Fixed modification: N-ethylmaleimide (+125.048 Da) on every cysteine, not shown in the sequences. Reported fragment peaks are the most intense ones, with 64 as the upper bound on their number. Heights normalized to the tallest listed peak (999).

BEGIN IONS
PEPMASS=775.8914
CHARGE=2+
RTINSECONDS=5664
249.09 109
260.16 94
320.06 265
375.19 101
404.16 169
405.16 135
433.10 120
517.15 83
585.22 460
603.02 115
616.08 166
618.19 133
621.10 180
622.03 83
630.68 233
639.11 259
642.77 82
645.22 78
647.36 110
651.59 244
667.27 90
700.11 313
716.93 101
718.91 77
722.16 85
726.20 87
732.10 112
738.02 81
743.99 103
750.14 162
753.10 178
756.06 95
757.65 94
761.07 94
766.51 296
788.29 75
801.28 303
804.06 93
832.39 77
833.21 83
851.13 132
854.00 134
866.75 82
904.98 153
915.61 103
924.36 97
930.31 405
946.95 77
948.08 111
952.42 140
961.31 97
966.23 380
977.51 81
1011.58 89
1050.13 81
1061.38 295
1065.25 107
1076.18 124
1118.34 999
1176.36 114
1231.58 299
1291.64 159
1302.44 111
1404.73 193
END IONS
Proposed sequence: TFAIGMETDPIDLK
Match confidence: 0.99
Elemental formula: C69H111N15O23S
Monoisotopic mass: 1549.7698 Da
Precursor error: -1.0 ppm
Explained intensity: 54%
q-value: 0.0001
Residues whose order the peaks leave open: T1-F2, P10-I11, L13-K14
Matched peaks: 260.16 = y2 | 375.19 = y3 | 585.22 = y5 | 700.11 = y6 | 801.28 = y7 | 930.31 = y8 | 1061.38 = y9 | 1118.34 = y10 | 1231.58 = y11 | 616.08 = y11^2+ | 1302.44 = y12 | 249.09 = b2 | 320.06 = b3 | 433.10 = b4 | 621.10 = b6 | 750.14 = b7 | 851.13 = b8 | 966.23 = b9 | 1176.36 = b11 | 1291.64 = b12 | 603.02 = b6-H2O | 732.10 = b7-H2O | 833.21 = b8-H2O | 622.03 = b6 isotope

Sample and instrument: The enzyme used for digestion was trypsin. Instrument: Orbitrap Fusion Lumos (fragmentation by CID). MS2 resolution: low (0.5 m/z tolerance).